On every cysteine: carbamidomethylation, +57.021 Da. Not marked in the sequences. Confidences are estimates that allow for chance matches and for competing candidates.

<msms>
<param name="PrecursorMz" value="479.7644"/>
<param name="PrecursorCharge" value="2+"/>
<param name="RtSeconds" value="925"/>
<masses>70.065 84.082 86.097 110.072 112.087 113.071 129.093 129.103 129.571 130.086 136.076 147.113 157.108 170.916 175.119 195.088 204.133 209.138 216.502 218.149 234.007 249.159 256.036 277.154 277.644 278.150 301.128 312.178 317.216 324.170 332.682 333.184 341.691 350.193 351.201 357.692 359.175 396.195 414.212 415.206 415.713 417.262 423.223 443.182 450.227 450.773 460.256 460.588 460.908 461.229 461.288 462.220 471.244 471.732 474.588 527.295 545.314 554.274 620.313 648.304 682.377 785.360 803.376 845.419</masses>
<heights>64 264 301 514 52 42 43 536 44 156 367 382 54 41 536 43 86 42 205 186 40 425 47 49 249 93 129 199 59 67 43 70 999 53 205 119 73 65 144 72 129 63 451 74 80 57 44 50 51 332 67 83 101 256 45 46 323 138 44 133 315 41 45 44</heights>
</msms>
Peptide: IYHQNRK
Confidence: 95%
Modified residues: none; Precursor error: -0.2 ppm; Explained intensity: 54%; Backbone bonds with an ion: 5 of 6; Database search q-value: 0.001; Taxon: Mus musculus
Explained peaks: 147.11: y1; 417.26: y3; 545.31: y4; 682.38: y5; 341.69: y5++; 423.22: y6++; 277.15: b2; 414.21: b3; 129.10: y1-H2O; 130.09: y1-NH3; 249.16: a2; 301.13: internal YH; 84.08: immonium K-NH3; 86.10: immonium L/I; 110.07: immonium H; 112.09: immonium R-NH3; 136.08: immonium Y

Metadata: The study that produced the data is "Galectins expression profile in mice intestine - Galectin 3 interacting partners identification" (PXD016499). The sample derives from Mus musculus. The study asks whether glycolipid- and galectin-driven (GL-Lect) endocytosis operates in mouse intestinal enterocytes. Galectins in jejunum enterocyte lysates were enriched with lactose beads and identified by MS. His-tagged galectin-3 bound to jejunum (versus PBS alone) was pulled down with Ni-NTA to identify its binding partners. Recorded for this sample: strain: C57BL/6; material: jejunum enterocytes. The digesting enzyme was trypsin. Fragmentation technique: HCD.